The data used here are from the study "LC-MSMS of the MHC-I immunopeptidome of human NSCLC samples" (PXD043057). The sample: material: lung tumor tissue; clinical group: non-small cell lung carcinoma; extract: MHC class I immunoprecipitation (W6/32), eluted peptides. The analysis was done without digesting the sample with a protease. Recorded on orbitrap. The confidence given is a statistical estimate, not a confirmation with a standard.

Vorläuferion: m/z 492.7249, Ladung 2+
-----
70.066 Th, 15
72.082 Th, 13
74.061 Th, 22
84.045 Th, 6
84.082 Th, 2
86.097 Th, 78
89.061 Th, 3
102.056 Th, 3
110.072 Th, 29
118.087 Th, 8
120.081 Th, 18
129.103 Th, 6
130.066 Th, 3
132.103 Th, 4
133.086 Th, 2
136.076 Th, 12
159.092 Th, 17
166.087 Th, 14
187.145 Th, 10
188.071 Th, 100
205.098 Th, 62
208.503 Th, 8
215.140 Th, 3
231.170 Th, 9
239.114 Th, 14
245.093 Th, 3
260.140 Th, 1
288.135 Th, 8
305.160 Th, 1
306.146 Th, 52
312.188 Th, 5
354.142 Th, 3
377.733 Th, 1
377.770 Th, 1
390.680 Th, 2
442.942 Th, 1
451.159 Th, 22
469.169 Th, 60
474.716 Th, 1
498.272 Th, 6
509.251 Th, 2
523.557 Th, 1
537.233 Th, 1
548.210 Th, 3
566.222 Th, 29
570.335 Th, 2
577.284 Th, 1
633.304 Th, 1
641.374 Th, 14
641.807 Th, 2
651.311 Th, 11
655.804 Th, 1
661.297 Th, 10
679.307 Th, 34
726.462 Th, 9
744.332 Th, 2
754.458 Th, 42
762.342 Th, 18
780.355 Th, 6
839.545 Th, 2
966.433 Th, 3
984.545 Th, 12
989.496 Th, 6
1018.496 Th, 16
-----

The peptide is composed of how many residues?
Residues: 8.

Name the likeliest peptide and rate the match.
HTDDPLTW, probability 99%

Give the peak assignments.
immonium P (70.066), immonium T (74.061), immonium L/I (86.097), immonium H (110.072), immonium W (159.092), internal-LT-CO (187.145), y1 (205.098), internal-LT (215.140), b2 (239.114), y2-H2O (288.135), y2 (306.146), b3 (354.142), b7++ (390.680), b4-H2O (451.159), b4 (469.169), y4-H2O (498.272), b5-H2O (548.210), b5 (566.222), a6 (651.311), b6-H2O (661.297), b6 (679.307), b7-H2O (762.342), b7 (780.355)

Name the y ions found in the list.
y1 and y2.

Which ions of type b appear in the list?
b2, b3, b4, b5, b6 and b7.

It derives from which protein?
U3 small nucleolar RNA-associated protein 6 homolog (UTP6, Q9NYH9), residues 267 to 274.

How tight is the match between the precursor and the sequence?
The calculated m/z equals 492.7247; accordingly, the error equals +0.4 ppm.